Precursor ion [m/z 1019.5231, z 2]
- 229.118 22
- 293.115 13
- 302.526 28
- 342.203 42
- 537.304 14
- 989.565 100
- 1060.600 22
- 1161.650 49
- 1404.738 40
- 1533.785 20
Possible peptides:
* LDIYENETAPILEVYGAK (prob. 90%)
Chemical formula: C93H144N20O31
Calculated monoisotopic mass: 2037.0306 Da
Matched intensity: 92%
Bonds covered: 8 of 17
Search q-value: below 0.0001
Neutral mass: 2037.032 Da
Residues whose order the peaks leave open: L1-D2, N6-E7, P10-E13, V14-K18
Annotated peaks:
537.304  y5
989.565  y9
1060.600  y10
1161.650  y11
1404.738  y13
1533.785  y14
229.118  b2
342.203  b3
293.115  YE internal

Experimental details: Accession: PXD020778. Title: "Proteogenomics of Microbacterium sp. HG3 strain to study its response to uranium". Sample species: Microbacterium sp. Conditions of this sample: strain: HG3. enzyme=trypsin. The experiment used Q Exactive HF as its mass spectrometer.